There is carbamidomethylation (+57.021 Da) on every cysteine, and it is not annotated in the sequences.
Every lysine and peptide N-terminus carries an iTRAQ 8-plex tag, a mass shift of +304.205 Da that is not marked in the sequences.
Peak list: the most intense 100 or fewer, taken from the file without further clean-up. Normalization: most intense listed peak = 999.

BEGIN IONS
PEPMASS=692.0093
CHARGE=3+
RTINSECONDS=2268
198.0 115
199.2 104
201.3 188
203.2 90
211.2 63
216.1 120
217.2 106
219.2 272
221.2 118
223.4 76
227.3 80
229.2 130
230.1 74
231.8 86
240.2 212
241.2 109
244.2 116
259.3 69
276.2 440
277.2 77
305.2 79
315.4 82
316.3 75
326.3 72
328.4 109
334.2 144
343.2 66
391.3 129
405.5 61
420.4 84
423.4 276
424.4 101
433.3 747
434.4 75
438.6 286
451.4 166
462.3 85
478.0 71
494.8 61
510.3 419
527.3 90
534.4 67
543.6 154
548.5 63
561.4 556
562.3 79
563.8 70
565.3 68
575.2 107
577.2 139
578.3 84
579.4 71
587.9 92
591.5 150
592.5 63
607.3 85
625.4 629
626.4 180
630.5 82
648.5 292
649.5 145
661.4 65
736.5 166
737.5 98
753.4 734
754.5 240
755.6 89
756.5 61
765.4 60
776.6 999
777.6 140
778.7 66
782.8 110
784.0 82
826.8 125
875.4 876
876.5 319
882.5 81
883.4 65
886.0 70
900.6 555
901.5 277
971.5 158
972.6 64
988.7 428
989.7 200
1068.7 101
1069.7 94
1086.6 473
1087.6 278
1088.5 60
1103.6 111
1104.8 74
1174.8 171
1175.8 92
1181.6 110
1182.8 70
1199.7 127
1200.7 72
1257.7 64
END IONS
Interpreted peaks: y2-NH3 (259.3), y2 (276.2), y3 (423.4), y3 13C (424.4), b1 (433.3), b1 13C (434.4), y4 (510.3), b2 (561.4), b2 13C (562.3), b8²⁺ (587.9), y10-H2O²⁺ (591.5), y5-H2O (607.3), y5 (625.4), y5 13C (626.4), b3-H2O (630.5), b3 (648.5), b3 13C (649.5), b9²⁺ (661.4), y6 (753.4), y6 13C (754.5), b4 (776.6), b4 13C (777.6), b12²⁺ (826.8), y7-H2O (882.5), y8 (971.5), y8 13C (972.6), b6 (988.7), b6 13C (989.7), y9 (1086.6), y9 13C (1087.6), b7 (1103.6), b7 13C (1104.8), b8 (1174.8), b8 13C (1175.8), y10 (1199.7), y10 13C (1200.7)
Shortlist:
#1 QQSQVLDAM(ox)QDSFTR: high, 99%
Mods: oxidation on M9; Error: -2.1 ppm; Explained intensity: 53%; Protein: Clusterin (Clu, P05371); Neutral mass: 2073.006 Da

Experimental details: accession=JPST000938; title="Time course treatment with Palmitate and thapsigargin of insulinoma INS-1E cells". Organism of origin: Rattus rattus. Sample details: material: INS-1E insulinoma cells; strain: INS-1E. Protease for the digest: trypsin. These are CID spectra acquired on LTQ Orbitrap Velos. Fragment tolerance: 0.5 m/z.